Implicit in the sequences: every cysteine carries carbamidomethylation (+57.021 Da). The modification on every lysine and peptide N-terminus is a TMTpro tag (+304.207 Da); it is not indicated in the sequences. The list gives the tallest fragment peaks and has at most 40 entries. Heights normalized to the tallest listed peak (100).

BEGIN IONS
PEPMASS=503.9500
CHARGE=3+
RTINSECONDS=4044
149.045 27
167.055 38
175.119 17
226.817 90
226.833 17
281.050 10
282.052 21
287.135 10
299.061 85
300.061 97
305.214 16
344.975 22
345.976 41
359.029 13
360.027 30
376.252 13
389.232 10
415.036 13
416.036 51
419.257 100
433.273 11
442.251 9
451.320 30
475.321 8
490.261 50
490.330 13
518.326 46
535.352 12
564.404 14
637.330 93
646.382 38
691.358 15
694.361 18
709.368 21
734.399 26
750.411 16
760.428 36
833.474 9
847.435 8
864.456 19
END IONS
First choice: NVQNIFSVER
Posterior probability: 99%
Error: +0.7 ppm | Cleavages seen: 7 of 9 | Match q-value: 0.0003 | Observed mass: 1508.828 Da
Fragment assignments:
175.119	y1
287.135	y2-NH3
305.214	whole tag
419.257	b1
490.261	y4
490.330	a2
518.326	b2
637.330	y5
646.382	b3
750.411	y6
760.428	b4
847.435	y7-NH3
864.456	y7

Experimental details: For digestion, trypsin was used. Acquisition was done on Orbitrap Fusion Lumos.